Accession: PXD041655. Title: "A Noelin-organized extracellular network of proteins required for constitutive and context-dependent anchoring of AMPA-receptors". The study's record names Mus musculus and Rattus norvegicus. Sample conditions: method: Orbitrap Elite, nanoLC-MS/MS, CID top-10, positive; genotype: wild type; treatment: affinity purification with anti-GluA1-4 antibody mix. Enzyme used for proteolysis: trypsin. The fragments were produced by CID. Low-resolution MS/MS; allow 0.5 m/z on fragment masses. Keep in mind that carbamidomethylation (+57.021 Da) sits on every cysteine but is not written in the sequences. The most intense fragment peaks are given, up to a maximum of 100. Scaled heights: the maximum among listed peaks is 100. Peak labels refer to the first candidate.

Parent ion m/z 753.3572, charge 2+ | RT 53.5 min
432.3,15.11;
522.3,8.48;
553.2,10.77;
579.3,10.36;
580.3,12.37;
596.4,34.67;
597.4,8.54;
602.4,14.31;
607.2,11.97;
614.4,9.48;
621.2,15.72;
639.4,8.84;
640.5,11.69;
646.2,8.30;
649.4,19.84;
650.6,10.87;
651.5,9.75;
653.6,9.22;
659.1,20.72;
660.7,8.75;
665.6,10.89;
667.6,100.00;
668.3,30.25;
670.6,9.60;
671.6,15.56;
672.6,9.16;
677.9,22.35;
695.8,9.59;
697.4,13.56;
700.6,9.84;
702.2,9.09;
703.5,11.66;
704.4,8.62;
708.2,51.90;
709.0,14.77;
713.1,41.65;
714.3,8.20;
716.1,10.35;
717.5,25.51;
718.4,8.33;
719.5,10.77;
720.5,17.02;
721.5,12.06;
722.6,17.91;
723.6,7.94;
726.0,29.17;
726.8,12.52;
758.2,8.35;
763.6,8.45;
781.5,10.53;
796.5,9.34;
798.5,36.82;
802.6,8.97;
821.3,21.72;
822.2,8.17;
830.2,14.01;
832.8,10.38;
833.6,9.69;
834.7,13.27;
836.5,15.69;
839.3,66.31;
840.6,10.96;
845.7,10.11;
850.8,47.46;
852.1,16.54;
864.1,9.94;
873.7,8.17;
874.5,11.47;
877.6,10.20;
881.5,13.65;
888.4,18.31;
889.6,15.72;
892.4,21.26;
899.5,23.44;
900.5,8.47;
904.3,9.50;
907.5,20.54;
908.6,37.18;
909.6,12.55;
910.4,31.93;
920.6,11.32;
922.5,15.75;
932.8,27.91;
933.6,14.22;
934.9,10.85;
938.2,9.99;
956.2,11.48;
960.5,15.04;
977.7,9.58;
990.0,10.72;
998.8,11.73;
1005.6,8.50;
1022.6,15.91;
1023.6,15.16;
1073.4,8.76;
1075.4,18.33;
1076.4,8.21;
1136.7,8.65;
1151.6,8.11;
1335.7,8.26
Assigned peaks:
579.3: b5-17
596.4: b5
597.4: b5+i
607.2: y6
639.4: a6
649.4: b6-18
667.6: b6
708.2: y7
781.5: b7-17
798.5: b7
821.3: y8-18
822.2: y8-18+i
839.3: y8
881.5: b8-18
899.5: b8
900.5: b8+i
910.4: y9
1151.6: y11
Shortlist:
- LLQQLAMTGTEEGD [0.99]
Modified residues: none
Theoretical neutral mass: 1504.7079 Da
Matched intensity: 29%
Backbone bonds with an ion: 5 of 13
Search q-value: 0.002
Neutral mass: 1504.700 Da
Termini: one end was not made by the enzyme
Stretches of unproven order: L1-Q3, Q4-L5, G9-D14